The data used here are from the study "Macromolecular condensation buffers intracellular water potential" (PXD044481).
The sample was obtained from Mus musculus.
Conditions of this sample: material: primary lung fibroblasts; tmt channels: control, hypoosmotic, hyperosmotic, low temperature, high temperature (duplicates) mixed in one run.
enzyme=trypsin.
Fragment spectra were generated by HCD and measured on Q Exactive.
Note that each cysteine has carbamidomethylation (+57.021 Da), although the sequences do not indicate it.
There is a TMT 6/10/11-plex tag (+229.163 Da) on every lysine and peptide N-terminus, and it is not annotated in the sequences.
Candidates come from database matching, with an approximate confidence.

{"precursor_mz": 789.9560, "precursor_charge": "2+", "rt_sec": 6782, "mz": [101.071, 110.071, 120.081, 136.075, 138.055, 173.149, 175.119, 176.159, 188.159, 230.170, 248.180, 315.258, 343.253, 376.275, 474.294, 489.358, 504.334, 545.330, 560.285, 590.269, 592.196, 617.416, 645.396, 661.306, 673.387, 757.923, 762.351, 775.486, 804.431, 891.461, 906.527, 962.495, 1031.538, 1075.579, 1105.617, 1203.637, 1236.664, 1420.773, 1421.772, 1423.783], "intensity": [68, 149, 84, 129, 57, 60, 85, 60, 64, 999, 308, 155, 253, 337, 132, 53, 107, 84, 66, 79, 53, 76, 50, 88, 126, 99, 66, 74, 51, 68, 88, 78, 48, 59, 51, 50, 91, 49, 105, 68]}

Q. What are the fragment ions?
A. y1 +K (376.275); y2 +Q (504.334); y3 +L (617.416); y5 +SA (775.486); y6 +M (906.527); y8 +AQ (1105.617); y9 +M (1236.664); b1 +I (343.253); b2 +M (474.294); b3 +A (545.330); b4 +Q (673.387); b5 +M (804.431); b6 +S (891.461); b7 +A (962.495); b8 +L (1075.579); b9 +Q (1203.637); a1 (315.258); a4 (645.396); immonium Q (101.071); intact tag (230.170)

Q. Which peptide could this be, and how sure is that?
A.
* IMAQMSALQK | confident, 99%

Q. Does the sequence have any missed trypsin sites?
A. None.

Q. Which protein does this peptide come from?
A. E3 ubiquitin-protein ligase UBR1 (Ubr1, O70481), residues 1036 to 1045.

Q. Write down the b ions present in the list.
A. b1, b2, b3, b4, b5, b6, b7, b8 and b9.

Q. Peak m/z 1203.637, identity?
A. m/z 1203.637 is labelled b9, which refers to the first 9 residues (IMAQMSALQ), charge 1+.